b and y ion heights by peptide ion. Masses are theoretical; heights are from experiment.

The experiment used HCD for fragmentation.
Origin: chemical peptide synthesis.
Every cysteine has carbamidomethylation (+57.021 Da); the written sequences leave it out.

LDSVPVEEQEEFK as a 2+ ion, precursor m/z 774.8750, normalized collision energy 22
1134.531 / 100% <y9>
567.769 / 62% <y9++>
316.150 / 29% <b3>
415.219 / 29% <b4>
229.118 / 11% <b2>
938.410 / 5% <y7>
617.304 / 4% <y10++>
294.181 / 3% <y2>
809.368 / 3% <y6>
1320.632 / 3% <y11>
147.113 / 2% <y1>
660.820 / 2% <y11++>
680.325 / 2% <y5>
1037.479 / 2% <y8>
423.224 / 1% <y3>
552.266 / 1% <y4>
611.340 / 1% <b6>
1233.600 / 1% <y10>

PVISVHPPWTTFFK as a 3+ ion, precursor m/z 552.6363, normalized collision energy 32
1023.530 / 100% <y8>
512.269 / 78% <y8++>
730.390 / 48% <y12++>
197.128 / 39% <b2>
926.477 / 31% <y7>
147.113 / 27% <y1>
580.798 / 21% <y9++>
294.181 / 19% <y2>
463.742 / 19% <y7++>
779.924 / 18% <y13++>
673.848 / 17% <y11++>
310.213 / 11% <b3>
317.190 / 10% <b6++>
633.372 / 10% <b6>
829.424 / 9% <y6>
1160.589 / 8% <y9>
643.345 / 7% <y5>
397.245 / 4% <b4>
1346.689 / 4% <y11>
441.250 / 3% <y3>
496.313 / 3% <b5>

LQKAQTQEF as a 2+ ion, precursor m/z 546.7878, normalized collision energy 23
851.426 / 100% <y7>
464.248 / 97% <b8++>
242.150 / 80% <b2>
798.447 / 46% <b7>
569.341 / 39% <b5>
166.086 / 31% <y1>
927.489 / 27% <b8>
295.129 / 26% <y2>
524.235 / 25% <y4>
670.388 / 17% <b6>
723.331 / 17% <y6>
979.484 / 14% <y8>
399.727 / 13% <b7++>
370.245 / 12% <b3>
423.187 / 12% <y3>
441.282 / 11% <b4>
490.246 / 11% <y8++>
652.294 / 8% <y5>
335.698 / 2% <b6++>

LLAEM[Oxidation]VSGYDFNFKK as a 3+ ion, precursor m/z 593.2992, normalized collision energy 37
1105.531 / 100% <y9>
227.175 / 76% <b2>
1018.499 / 58% <y8>
683.388 / 50% <y5>
798.414 / 40% <y6>
275.208 / 37% <y2>
536.319 / 33% <y4>
422.276 / 32% <y3>
1204.600 / 29% <y10>
147.113 / 25% <y1>
961.478 / 17% <y7>
553.269 / 14% <y9++>
298.213 / 10% <b3>
574.291 / 9% <b5>
427.255 / 8% <b4>
676.321 / 8% <y11++>
342.197 / 6% <y5++>
509.753 / 6% <y8++>
481.243 / 5% <y7++>
776.361 / 4% <y13++>
1351.635 / 4% <y11>
399.711 / 3% <y6++>
602.803 / 3% <y10++>
673.359 / 3% <b6>
740.842 / 2% <y12++>
817.412 / 1% <b8>
832.903 / 1% <y14++>

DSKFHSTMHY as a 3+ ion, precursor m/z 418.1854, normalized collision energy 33
182.081 / 100% <y1>
319.140 / 93% <y2>
388.163 / 40% <y6++>
638.260 / 31% <y5>
461.697 / 27% <y7++>
203.066 / 16% <b2>
308.148 / 16% <b5++>
525.745 / 16% <y8++>
450.181 / 15% <y3>
551.228 / 13% <y4>
569.261 / 11% <y9++>
775.319 / 11% <y6>
402.188 / 9% <b7++>
351.664 / 7% <b6++>
478.230 / 7% <b4>
331.161 / 5% <b3>
922.388 / 5% <y7>
536.237 / 4% <b9++>
615.289 / 4% <b5>
934.409 / 4% <b8>
319.634 / 2% <y5++>
803.368 / 2% <b7>

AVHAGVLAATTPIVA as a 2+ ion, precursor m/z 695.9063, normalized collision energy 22
601.848 / 100% <b13++>
651.382 / 89% <b14++>
399.260 / 80% <y4>
189.123 / 42% <y2>
1202.689 / 41% <b13>
992.552 / 36% <b11>
545.306 / 28% <b12++>
891.505 / 18% <b10>
790.457 / 14% <b9>
496.780 / 12% <b11++>
719.420 / 10% <b8>
500.308 / 8% <y5>
601.356 / 8% <y6>
648.383 / 7% <b7>
535.299 / 6% <b6>
672.393 / 6% <y7>
379.209 / 3% <b4>
171.113 / 2% <b2>

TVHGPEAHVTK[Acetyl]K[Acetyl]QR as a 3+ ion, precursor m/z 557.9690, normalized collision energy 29
667.862 / 100% <y11++>
736.392 / 77% <y12++>
744.436 / 60% <y5>
338.182 / 28% <b3>
639.352 / 28% <y10++>
415.201 / 26% <b8++>
843.505 / 26% <y6>
526.304 / 18% <y8++>
201.123 / 12% <b2>
643.389 / 12% <y4>
490.785 / 11% <y7++>
692.336 / 11% <b7>
175.119 / 7% <y1>
473.283 / 7% <y3>
829.395 / 7% <b8>
464.735 / 5% <b9++>
621.299 / 5% <b6>
980.564 / 5% <y7>
303.178 / 4% <y2>
372.722 / 4% <y5++>
395.204 / 4% <b4>
422.256 / 4% <y6++>
1051.601 / 4% <y8>

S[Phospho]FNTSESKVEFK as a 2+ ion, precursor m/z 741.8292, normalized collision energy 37
294.181 / 100% <y2>
953.494 / 58% <y8>
1054.542 / 54% <y9>
147.113 / 52% <y1>
522.292 / 41% <y4>
737.419 / 40% <y6>
423.224 / 29% <y3>
866.462 / 27% <y7>
650.387 / 16% <y5>
1168.584 / 15% <y10>
527.774 / 13% <y9++>
584.796 / 11% <y10++>
315.074 / 10% <b2>
477.251 / 8% <y8++>
429.117 / 6% <b3>
369.213 / 3% <y6++>
530.165 / 2% <b4>
433.735 / 1% <y7++>
658.330 / 1% <y11++>

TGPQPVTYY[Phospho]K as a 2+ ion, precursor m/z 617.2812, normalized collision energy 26
850.375 / 100% <y6>
538.247 / 81% <y8++>
384.188 / 22% <b4>
566.757 / 12% <y9++>
654.253 / 10% <y4>
553.206 / 6% <y3>
390.142 / 5% <y2>
147.113 / 4% <y1>
580.309 / 4% <b6>
256.129 / 3% <b3>
425.691 / 3% <y6++>
753.322 / 3% <y5>
1075.486 / 3% <y8>
159.076 / 1% <b2>
978.433 / 1% <y7>
1132.507 / 1% <y9>